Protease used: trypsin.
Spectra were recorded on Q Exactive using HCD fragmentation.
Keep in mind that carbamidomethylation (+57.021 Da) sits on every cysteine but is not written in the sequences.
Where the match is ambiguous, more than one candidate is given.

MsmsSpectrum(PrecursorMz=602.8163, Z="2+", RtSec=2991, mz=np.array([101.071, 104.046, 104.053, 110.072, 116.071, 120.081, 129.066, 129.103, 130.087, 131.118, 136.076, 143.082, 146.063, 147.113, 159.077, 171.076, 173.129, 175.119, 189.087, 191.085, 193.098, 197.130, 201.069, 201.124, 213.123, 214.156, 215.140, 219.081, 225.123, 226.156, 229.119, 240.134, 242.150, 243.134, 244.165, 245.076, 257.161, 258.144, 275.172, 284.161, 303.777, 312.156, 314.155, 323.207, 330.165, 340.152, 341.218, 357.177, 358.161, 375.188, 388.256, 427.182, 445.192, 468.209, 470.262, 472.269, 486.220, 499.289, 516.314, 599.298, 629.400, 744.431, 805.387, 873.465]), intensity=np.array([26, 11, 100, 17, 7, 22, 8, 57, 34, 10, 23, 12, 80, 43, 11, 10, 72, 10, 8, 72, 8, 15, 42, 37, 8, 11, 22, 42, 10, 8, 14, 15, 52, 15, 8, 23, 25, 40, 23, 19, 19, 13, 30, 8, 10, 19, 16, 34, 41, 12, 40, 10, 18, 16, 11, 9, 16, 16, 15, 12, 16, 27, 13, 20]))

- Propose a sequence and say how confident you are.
  MSLEDLQLQK (prob. 0.99)

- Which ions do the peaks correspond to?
  imm. Q 101.071
imm. M 104.053
y(1)-H2O 129.103
y(1)-NH3 130.087
y(1) 147.113
a(2) 191.085
b(2)-H2O 201.069
b(2) 219.081
y(2)-H2O 257.161
y(2)-NH3 258.144
y(2) 275.172
int(SLE-H2O) 312.156
b(3)-H2O 314.155
int(SLE) 330.165
int(LED-H2O) 340.152
int(DLQ) 357.177
int(LED) 358.161
y(3) 388.256
int(SLED) 445.192
int(DLQL) 470.262
int(EDLQ) 486.220
y(4)-NH3 499.289
y(4) 516.314
y(5) 629.400
y(6) 744.431
y(7) 873.465

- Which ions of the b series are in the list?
  b2.

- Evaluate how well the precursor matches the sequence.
  By calculation the m/z is 602.8157, which means an error of +0.9 ppm.

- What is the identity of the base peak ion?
  m/z 104.053 is imm. M: the immonium ion of methionine.

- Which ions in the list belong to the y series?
  y1, y2, y3, y4, y5, y6 and y7.